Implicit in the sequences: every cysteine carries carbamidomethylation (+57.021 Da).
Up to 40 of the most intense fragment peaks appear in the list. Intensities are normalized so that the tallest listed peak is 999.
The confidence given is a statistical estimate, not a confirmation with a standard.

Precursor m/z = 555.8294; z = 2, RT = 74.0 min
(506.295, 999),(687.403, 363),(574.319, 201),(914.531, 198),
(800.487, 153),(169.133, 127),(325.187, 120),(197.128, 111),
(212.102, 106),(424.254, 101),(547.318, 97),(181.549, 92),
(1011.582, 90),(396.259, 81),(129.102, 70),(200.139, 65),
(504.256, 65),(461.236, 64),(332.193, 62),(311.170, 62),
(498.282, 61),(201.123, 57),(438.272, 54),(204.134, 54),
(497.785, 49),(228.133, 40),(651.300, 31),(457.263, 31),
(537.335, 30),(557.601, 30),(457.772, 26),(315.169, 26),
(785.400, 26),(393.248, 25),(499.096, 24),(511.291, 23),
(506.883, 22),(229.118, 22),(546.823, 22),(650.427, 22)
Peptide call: VPNILLEQGK
Estimated confidence: almost certain
PTMs: none; Calculated mass: 1109.6445 Da; Precursor error: -0.2 ppm; Bonds covered: 8 of 9; From protein: Citrate synthase, mitochondrial (Cs, Q9CZU6); Residues: 384-393; Protein's organism: Mus musculus; Observed mass: 1109.644 Da; Order taken from the database: G9-K10
Identified fragments: y2 +GK = 204.134; y3 +Q = 332.193; y4 +E = 461.236; y5 +L = 574.319; y6 +L = 687.403; y7 +I = 800.487; y8 +N = 914.531; y8++ = 457.772; y9 +P = 1011.582; y9++ = 506.295; b2 +VP = 197.128; b3 +N = 311.170; b4 +I = 424.254; b5 +L = 537.335; b6 +L = 650.427; y1-H2O = 129.102; y3-NH3 = 315.169; y9-NH3++ = 497.785; a2 = 169.133; a4 = 396.259; parent-H2O++ = 546.823; parent-NH3++ = 547.318; int. NI-CO = 200.139; int. PN = 212.102; int. NI = 228.133; int. PNI = 325.187; int. PNIL = 438.272

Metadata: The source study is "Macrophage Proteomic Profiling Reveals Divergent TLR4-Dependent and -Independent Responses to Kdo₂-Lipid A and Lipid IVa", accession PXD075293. Sampled organism(s): Mus musculus. Enzymatic digestion was performed using trypsin. For these measurements the instrument was LTQ Orbitrap Elite and fragmentation was done by HCD.